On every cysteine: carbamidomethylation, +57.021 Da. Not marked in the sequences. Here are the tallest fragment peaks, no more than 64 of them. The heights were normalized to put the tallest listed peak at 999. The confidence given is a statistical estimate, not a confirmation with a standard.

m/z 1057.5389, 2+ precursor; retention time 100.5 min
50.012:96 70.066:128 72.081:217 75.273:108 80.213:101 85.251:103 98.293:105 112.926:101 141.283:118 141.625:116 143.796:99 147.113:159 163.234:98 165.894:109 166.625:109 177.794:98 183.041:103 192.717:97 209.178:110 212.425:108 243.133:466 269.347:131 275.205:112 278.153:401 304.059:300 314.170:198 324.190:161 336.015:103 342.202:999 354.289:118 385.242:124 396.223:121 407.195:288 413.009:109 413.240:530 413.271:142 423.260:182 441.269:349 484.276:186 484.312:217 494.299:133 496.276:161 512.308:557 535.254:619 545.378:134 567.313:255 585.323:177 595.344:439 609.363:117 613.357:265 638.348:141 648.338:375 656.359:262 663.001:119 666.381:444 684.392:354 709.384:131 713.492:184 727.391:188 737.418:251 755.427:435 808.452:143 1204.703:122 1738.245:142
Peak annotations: immonium P = 70.066, immonium V = 72.081, y1+ = 147.113, b2+ = 243.133, y2+ = 278.153, b3-H2O+ = 324.190, b3+ = 342.202, y3+ = 407.195, b4-H2O+ = 423.260, b4+ = 441.269, a5+ = 484.312, b5-H2O+ = 494.299, b5+ = 512.308, y4+ = 535.254, internal-PEVIQ = 567.313, b6-H2O+ = 595.344, b6+ = 613.357, y5+ = 648.338, b7-H2O+ = 666.381, b7+ = 684.392, b8-H2O+ = 737.418, b8+ = 755.427, b9-H2O+ = 808.452
Call: ELVVATAAAAEDPEVIQEMK - secure
Modifications: none; Chemical formula: C91H152N22O33S; Calculated monoisotopic mass: 2113.0613 Da; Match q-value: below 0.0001; From protein: Aminopeptidase 2 (CNAG_04009, J9VLP9); Residues: 806-825; Organism: Cryptococcus neoformans

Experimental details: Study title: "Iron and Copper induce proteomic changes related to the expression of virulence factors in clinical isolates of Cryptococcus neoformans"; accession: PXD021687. Sample origin: Cryptococcus neoformans VNI. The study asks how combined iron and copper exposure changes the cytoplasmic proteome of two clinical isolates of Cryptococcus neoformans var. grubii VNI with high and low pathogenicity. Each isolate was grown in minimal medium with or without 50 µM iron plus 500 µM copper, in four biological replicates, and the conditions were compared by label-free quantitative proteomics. Experimental condition: strain: clinical isolate 2807 (VNI); material: cytoplasmic protein extract of yeast cells; medium: minimal medium. Digestion protease: trypsin. The instrument used was Q Exactive HF.